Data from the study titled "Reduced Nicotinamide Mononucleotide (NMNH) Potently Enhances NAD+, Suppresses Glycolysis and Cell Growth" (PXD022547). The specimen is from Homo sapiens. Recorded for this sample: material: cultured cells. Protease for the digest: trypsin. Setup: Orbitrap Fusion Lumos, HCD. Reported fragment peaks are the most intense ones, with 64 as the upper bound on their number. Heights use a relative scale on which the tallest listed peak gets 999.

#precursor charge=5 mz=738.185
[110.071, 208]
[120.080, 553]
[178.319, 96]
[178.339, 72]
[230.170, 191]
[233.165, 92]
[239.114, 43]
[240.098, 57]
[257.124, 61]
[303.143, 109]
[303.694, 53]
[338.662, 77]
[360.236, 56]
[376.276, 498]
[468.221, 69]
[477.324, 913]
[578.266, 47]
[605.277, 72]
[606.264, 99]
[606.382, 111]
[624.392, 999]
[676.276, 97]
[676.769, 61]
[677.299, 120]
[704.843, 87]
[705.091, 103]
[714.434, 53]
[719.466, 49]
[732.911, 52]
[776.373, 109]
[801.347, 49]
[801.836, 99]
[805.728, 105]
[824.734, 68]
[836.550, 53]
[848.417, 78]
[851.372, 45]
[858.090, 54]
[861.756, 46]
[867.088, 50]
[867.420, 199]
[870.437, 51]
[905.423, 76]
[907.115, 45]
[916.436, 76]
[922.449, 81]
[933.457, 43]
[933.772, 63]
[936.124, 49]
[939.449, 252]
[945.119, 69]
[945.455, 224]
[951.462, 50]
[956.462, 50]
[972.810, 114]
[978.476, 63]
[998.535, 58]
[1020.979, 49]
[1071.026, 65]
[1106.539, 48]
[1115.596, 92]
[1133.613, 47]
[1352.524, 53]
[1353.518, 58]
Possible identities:
#1 QQTQHAVEGDC[+57.0215]DIHVLK[+229.1629]QDGQFSVLFTK[+229.1629] - very likely, 90%
Calculated mass: 3685.8928 Da
Explained intensity: 68%
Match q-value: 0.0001
Species: Bos taurus
Annotation:
376.276 → y(1)
477.324 → y(2)
624.392 → y(3)
836.550 → y(5)
998.535 → y(22)³⁺
257.124 → b(2)
922.449 → b(8)
916.436 → b(16)²⁺
606.382 → y(3)-H2O
303.694 → y(3)-H2O²⁺
719.466 → y(4)-H2O
360.236 → y(4)-H2O²⁺
239.114 → b(2)-H2O
240.098 → b(2)-NH3
468.221 → b(4)-H2O
605.277 → b(5)-H2O
606.264 → b(5)-NH3
303.143 → b(5)-H2O²⁺
677.299 → b(6)-NH3
338.662 → b(6)-H2O²⁺
776.373 → b(7)-NH3
905.423 → b(8)-NH3
1352.524 → b(12)-NH3
676.276 → b(12)-H2O²⁺
676.769 → b(12)-NH3²⁺
801.347 → b(14)-H2O²⁺
801.836 → b(14)-NH3²⁺
851.372 → b(15)-NH3²⁺
714.434 → internal-LK[+229.1629]QD
110.071 → imm. H
120.080 → imm. F
230.170 → tag ion
1353.518 → b(12)-NH3 13C